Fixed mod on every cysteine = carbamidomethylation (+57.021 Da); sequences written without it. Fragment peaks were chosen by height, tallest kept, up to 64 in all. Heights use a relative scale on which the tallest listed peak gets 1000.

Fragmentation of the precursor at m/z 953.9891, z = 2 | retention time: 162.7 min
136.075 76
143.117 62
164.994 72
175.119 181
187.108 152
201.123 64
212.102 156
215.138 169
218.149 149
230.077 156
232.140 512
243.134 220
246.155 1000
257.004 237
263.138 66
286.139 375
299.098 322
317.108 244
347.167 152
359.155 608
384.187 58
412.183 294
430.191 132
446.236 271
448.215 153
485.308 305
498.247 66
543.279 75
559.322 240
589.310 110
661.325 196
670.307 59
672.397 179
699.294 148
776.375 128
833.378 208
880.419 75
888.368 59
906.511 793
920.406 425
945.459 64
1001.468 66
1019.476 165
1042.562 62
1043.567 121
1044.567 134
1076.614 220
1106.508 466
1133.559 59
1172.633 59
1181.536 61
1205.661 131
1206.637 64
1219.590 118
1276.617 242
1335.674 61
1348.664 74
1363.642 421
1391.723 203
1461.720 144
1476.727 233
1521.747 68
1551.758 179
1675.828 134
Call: ELLCGEEGLPHLIVDGR
Confidence: 99%
Next best: none
Formula: C82H135N23O27S
Monoisotopic mass: 1905.9618 Da
Cleavages seen: 13 of 16
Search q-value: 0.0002
Neutral mass: 1905.964 Da
Order taken from the database: E1-L2, G5-E6, P10-H11
Fragment ions:
| m/z | ion |
|---|---|
| 175.119 | y1 |
| 215.138 | a2 |
| 232.140 | y2 |
| 243.134 | b2 |
| 347.167 | y3 |
| 446.236 | y4 |
| 498.247 | b4-H2O |
| 559.322 | y5 |
| 672.397 | y6 |
| 776.375 | y14++ |
| 888.368 | b8 |
| 906.511 | y8 |
| 945.459 | p-NH3++ |
| 1001.468 | b9 |
| 1076.614 | y10 |
| 1205.661 | y11 |
| 1348.664 | b12 |
| 1391.723 | y13 |
| 1461.720 | b13 |
| 1551.758 | y14 |
| 1675.828 | b15 |

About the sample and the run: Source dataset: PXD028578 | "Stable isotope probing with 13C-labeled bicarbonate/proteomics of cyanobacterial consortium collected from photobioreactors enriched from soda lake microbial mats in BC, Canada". The sample was obtained from Phormidium sp. OSCR. Cell pellets lysed in SDT buffer with bead beating and heating; FASP tryptic digestion; nanoLC on 50 cm PepMap C18 column, 260 min gradient, Q Exactive Plus Orbitrap; 13C/12C of peptides by Calis-p. Sample conditions: material: cell pellet; treatment: 13C-bicarbonate (2% 13C); setting: stirred photobioreactor, 16:8 h light:dark. Digestion was done with trypsin. Fragmented using HCD.